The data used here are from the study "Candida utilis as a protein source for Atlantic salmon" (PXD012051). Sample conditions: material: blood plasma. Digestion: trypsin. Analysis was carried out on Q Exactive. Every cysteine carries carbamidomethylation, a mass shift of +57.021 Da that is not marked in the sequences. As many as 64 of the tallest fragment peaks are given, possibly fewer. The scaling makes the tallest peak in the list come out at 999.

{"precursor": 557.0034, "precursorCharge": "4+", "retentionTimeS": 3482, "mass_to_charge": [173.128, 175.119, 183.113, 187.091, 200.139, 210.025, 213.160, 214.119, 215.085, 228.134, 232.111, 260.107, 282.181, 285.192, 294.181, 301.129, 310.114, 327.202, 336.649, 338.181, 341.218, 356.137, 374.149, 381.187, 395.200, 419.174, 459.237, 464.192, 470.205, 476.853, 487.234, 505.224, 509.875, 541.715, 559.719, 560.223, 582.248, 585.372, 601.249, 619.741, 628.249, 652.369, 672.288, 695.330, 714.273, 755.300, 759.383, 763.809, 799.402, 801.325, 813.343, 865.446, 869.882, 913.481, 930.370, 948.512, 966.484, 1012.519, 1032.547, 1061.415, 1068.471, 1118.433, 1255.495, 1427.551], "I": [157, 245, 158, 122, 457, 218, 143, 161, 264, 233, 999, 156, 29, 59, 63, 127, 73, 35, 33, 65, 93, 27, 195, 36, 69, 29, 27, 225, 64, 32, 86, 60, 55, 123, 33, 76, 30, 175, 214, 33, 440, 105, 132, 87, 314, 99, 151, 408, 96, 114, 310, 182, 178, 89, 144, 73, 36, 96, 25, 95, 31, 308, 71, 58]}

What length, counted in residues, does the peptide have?
A total of 19 residues.

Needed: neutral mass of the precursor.
2223.984 Da, where the mass equals 4 times (m/z − 1.00728).

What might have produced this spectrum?
CVNIIVVGDHGMEEAHCER
Match probability: 99%

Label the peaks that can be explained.
175.12  y(1)
464.19  y(3)
601.25  y(4)
301.13  y(4)++
672.29  y(5)
336.65  y(5)++
801.33  y(6)
930.37  y(7)
1061.42  y(8)
1118.43  y(9)
559.72  y(9)++
1255.50  y(10)
628.25  y(10)++
419.17  y(10)+++
1427.55  y(12)
714.27  y(12)++
763.81  y(13)++
813.34  y(14)++
869.88  y(15)++
260.11  b(2)
374.15  b(3)
487.23  b(4)
619.74  y(10)-NH3++
755.30  y(13)-NH3++
356.14  b(3)-H2O
470.21  b(4)-NH3
232.11  a(2)
459.24  a(4)
200.14  NI-CO internal
213.16  IV internal
214.12  VN internal
228.13  NI internal
310.11  GDH internal
327.20  VNI internal
341.22  NII internal

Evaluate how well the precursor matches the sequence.
Error in ppm: +1.0 (calculated m/z 557.0029).

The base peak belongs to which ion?
That's a(2) at m/z 232.111, in other words the first 2 residues (CV), charge 1+, minus CO.

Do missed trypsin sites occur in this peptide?
None were missed.